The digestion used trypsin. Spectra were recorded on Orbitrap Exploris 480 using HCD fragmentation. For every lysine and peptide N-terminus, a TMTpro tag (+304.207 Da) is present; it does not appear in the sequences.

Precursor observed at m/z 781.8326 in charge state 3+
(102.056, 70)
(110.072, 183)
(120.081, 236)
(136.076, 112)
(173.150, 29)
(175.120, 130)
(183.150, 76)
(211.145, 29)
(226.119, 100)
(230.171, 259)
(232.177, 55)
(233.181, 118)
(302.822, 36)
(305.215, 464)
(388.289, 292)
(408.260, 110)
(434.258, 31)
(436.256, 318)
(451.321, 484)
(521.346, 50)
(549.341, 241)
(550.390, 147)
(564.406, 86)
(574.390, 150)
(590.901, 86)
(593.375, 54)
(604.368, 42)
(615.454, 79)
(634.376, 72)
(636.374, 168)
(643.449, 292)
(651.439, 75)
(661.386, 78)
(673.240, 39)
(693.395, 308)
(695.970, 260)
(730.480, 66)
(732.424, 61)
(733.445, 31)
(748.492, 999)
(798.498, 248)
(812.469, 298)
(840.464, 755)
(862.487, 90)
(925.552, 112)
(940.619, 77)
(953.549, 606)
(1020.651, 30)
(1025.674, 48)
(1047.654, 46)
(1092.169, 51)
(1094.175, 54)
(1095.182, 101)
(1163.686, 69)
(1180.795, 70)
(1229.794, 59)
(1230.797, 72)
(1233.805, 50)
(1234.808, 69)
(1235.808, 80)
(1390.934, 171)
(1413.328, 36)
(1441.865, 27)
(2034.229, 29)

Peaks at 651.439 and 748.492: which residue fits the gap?
That is a gap of 97.053, so it matches proline (P) (residue mass 97.053).

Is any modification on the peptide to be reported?
Nope.

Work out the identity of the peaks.
451.32 y1 | 550.39 y2 | 651.44 y3 | 748.49 y4 | 1180.80 y5 | 590.90 y5 2+ | 1390.93 y7 | 695.97 y7 2+ | 436.26 b1 | 549.34 b2 | 636.37 b3 | 693.40 b4 | 840.46 b5 | 953.55 b6 | 1163.69 b8 | 798.50 b9 2+ | 730.48 y4-H2O | 408.26 a1 | 521.35 a2 | 812.47 a5 | 925.55 a6 | 183.15 internal IP-CO | 211.15 internal IP | 643.45 internal PLK | 940.62 internal PLKPTV | 120.08 F immonium | 305.22 whole tag

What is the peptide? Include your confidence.
MLSGFIPLKPTVK 99%

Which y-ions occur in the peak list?
y1, y2, y3, y4, y5 and y7.